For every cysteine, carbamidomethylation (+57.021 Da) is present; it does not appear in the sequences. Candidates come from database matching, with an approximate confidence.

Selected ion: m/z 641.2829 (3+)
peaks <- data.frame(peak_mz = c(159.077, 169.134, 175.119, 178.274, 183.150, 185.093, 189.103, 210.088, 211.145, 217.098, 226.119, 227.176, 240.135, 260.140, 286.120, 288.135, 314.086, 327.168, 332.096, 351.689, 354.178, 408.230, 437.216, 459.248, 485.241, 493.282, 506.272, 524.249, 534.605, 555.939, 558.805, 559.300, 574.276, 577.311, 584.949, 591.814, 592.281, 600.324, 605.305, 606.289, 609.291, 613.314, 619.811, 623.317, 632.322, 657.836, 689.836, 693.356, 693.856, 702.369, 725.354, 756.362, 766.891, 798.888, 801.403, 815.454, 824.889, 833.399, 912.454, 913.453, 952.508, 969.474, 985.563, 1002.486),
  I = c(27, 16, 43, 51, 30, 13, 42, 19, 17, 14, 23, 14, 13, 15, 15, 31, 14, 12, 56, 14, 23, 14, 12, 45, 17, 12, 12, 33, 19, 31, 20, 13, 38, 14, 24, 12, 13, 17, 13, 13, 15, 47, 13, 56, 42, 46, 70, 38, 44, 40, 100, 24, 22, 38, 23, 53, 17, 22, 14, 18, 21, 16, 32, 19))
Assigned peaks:
| m/z | ion |
|---|---|
| 159.077 | b2 |
| 175.119 | y1 |
| 351.689 | y5^2+ |
| 408.230 | y6^2+ |
| 459.248 | y3 |
| 493.282 | y8^2+ |
| 558.805 | y9^2+ |
| 559.300 | y9^2+ 13C |
| 574.276 | y4 |
| 600.324 | y10-CH4SO^2+ |
| 623.317 | y10-H2O^2+ |
| 632.322 | y10^2+ |
| 657.836 | y11-CH4SO^2+ |
| 689.836 | y11^2+ |
| 693.356 | y12-CH4SO^2+ |
| 693.856 | y12-CH4SO^2+ 13C |
| 702.369 | y5 |
| 725.354 | y12^2+ |
| 766.891 | y13-CH4SO^2+ |
| 798.888 | y13^2+ |
| 815.454 | y6 |
| 833.399 | y14-H3PO4^2+ |
| 985.563 | y8 |
Peptide candidates: {"ASS(ph)FADM(ox)MGILKDFHR": 0.75, "ASS(ph)FADMM(ox)GILKDFHR": 0.15}
These differ only in where the modification sits.

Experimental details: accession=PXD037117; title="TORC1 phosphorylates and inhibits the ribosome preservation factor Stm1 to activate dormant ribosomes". Species in the dataset: Saccharomyces cerevisiae and Homo sapiens. Conditions of this sample: extract: phosphopeptides (Fe(III)-IMAC enrichment). Run on Orbitrap Fusion Lumos.